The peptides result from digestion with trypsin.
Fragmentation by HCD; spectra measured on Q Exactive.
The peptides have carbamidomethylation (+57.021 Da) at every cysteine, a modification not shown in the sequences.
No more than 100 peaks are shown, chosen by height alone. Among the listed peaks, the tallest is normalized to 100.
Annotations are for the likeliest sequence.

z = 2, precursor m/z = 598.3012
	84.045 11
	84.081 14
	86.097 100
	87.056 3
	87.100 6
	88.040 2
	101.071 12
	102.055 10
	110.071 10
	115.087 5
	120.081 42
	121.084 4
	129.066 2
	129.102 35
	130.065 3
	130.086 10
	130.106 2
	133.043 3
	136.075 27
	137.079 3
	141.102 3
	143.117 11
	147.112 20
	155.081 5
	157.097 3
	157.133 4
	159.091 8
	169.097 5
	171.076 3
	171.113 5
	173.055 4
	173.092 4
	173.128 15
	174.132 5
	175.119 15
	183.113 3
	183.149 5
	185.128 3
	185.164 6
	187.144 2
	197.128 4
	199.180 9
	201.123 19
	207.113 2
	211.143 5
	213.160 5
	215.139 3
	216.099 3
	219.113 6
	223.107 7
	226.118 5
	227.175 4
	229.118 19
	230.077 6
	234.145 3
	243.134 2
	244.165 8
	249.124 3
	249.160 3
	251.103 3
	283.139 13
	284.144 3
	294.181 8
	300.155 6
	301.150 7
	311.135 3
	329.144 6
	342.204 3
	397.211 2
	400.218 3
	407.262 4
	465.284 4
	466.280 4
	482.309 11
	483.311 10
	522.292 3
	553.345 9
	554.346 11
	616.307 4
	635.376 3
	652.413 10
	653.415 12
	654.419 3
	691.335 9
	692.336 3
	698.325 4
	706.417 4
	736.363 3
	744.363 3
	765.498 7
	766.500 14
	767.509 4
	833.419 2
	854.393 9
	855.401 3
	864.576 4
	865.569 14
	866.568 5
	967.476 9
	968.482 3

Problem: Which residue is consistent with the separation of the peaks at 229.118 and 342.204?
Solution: A difference of 113.086 is observed; it matches leucine or isoleucine (L/I), residue mass 113.084.

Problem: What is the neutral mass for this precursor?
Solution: Evaluating 2 × (m/z − 1.00728) gives 1194.588 Da.

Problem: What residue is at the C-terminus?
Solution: R, arginine.

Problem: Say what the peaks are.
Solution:
imm E-H2O: 84.045
imm L/I: 86.097
imm L/I isotope: 87.100
imm E: 102.055
imm C(cam): 133.043
imm Y: 136.075
imm Y isotope: 137.079
imm W: 159.091
y1: 175.119
a2: 201.123
b2: 229.118
b3: 342.204
y5: 691.335
y5 isotope: 692.336
y6: 854.393
y6 isotope: 855.401
y7: 967.476
y7 isotope: 968.482

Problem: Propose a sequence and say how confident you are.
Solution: VELYGCLWR
Confidence: 0.98
Next best: none
Another precursor seems to contribute: GDGVVLVAPPLR (2+, m/z 596.86): b2 173.055, b3 230.077, b4 329.144, y4 482.309, y5 553.345, y6 652.413, y7 765.498